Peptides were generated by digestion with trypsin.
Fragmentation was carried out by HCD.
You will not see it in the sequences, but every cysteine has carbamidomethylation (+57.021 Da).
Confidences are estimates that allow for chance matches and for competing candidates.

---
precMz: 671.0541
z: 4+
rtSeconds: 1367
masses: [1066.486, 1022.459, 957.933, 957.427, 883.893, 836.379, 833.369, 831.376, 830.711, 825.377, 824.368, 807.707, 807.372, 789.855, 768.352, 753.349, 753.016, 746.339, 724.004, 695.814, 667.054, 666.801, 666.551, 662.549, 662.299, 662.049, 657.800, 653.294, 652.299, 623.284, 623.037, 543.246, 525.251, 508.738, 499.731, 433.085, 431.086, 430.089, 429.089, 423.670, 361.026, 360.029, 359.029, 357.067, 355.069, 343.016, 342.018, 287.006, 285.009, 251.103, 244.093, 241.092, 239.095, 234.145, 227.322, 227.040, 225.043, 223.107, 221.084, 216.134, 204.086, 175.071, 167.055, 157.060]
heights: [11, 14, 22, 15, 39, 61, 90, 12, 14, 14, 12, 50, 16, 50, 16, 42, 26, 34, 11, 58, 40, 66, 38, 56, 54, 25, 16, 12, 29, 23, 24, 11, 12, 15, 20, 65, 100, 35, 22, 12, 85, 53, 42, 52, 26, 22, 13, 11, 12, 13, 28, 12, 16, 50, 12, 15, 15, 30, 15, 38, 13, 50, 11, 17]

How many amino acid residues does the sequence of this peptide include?
Peptide length = 24 residues.

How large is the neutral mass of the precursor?
Result 2680.187 Da; calc: (m/z − 1.00728) × 4.

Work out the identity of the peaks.
234.145 y2+ +SK, 652.299 y11++, 695.814 y12++ +S, 746.339 y13++ +T, 789.855 y14++ +S, 833.369 y15++ +S, 883.893 y16++ +T, 957.427 y17++ +F, 724.004 y19+++ +KQ, 753.016 y20+++ +S, 807.372 y21+++ +Y, 836.379 y22+++ +S, 175.071 b2+ +SS, 768.352 b7+, 508.738 b9++ +FT, 216.134 y2-H2O+, 824.368 y15-H2O++, 157.060 b2-H2O+, 244.093 b3-H2O+, 499.731 b9-H2O++, 543.246 b10-H2O++, 666.551 p-H2O++++, 666.801 p-NH3++++, 223.107 internal SY-CO, 251.103 internal SY, 667.054 p-NH3++++ isotope, 753.349 y20+++ isotope, 957.933 y17++ isotope

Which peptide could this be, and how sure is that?
SSSYSKQFTSSTSYNRGDSTFESK, probability 0.99